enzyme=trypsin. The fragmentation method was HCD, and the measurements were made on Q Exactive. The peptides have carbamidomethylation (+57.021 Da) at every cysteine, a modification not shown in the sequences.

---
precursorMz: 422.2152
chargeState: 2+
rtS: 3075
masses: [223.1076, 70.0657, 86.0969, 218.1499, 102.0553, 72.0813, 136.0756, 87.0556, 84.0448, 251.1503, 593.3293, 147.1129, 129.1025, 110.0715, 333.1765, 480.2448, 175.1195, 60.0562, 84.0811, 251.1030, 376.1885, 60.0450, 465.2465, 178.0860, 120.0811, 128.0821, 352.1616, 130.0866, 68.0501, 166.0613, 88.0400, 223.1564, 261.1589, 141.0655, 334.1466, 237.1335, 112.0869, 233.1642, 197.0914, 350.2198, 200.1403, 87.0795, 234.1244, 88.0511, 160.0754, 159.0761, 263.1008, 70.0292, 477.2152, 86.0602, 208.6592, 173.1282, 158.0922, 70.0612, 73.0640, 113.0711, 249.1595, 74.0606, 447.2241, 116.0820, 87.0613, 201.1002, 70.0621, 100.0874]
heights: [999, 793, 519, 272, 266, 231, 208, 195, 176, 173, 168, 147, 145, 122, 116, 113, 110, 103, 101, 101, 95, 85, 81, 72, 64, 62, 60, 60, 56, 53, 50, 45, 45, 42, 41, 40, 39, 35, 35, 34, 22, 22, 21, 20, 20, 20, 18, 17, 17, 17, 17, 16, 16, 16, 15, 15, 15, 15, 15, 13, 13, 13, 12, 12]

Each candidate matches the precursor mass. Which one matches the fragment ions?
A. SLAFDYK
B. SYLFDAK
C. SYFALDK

Option B, SYLFDAK. Number of matched b and y ions: 1 for A, 6 for B and 3 for C.

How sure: almost certain
Matched peaks: 60.05 [a1]; 84.08 [imm(K-NH3)]; 86.10 [imm(L/I)]; 88.04 [imm(D)]; 120.08 [imm(F)]; 129.10 [y1-H2O]; 130.09 [y1-NH3]; 136.08 [imm(Y)]; 147.11 [y1]; 200.14 [y2-H2O]; 218.15 [y2]; 223.11 [a2]; 233.16 [int(LF-CO)]; 251.10 [b2]; 261.16 [int(LF)]; 263.10 [int(FD)]; 333.18 [y3]; 376.19 [int(LFD)]; 447.22 [int(LFDA)]; 480.24 [y4]; 593.33 [y5]